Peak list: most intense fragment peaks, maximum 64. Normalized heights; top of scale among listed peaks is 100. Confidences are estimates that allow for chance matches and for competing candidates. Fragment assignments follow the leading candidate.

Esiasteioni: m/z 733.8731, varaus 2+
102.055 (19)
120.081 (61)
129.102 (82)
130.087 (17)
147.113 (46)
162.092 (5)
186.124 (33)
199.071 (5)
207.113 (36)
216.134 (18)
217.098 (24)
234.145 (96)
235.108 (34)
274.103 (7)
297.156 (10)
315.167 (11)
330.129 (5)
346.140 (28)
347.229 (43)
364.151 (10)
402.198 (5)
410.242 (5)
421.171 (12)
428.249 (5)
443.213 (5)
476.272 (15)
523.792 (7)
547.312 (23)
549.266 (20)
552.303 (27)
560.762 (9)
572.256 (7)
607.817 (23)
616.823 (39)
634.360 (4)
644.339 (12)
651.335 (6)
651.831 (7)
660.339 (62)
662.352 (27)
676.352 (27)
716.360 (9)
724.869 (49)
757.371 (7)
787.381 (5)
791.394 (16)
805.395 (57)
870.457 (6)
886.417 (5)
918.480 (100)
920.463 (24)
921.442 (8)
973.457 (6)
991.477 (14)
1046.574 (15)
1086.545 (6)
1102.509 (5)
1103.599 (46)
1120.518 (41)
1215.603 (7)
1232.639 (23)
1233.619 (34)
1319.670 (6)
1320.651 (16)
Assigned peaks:
Imm-E: 102.055
Imm-F: 120.081
y1-H2O: 129.102
y1-NH3: 130.087
y1: 147.113
internal-GK: 186.124
a2: 207.113
y2-H2O: 216.134
b2-H2O: 217.098
y2: 234.145
b2: 235.108
internal-SEG: 274.103
internal-EGK-H2O: 297.156
internal-EGK: 315.167
internal-EEA: 330.129
b3-H2O: 346.140
y3: 347.229
b3: 364.151
internal-SEGK: 402.198
b4: 421.171
internal-EGKL: 428.249
internal-LEEA: 443.213
y4: 476.272
y9++: 523.792
y5: 547.312
b5: 549.266
y10++: 552.303
b10++: 560.762
y11-H2O++: 607.817
y11++: 616.823
a6: 634.360
b6-H2O: 644.339
y12-H2O++: 651.335
y12-NH3++: 651.831
y12++: 660.339
b6: 662.352
y6: 676.352
precursor-H2O++: 724.869
y7-H2O: 787.381
b7: 791.394
y7: 805.395
y8: 918.480
b9-H2O: 973.457
b9: 991.477
y9: 1046.574
b10-H2O: 1102.509
y10: 1103.599
b10: 1120.518
y11: 1232.639
y12: 1319.670
Candidates:
  FSEGKLEEAELSK, probability 99%
Modifications: none
Calculated monoisotopic mass: 1465.7300 Da
Precursor mass error: +1.1 ppm
Cleavages seen: 12 of 12
Precursor neutral mass: 1465.732 Da
Order not shown by the fragments: none

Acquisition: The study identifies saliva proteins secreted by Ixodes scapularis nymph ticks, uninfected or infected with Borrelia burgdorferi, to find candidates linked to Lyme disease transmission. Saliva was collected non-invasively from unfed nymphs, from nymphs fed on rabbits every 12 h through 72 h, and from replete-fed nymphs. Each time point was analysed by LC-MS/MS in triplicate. Experimental condition: organism: Ixodes scapularis; material: saliva. Protein digestion was performed with trypsin. The spectra were recorded on Q Exactive.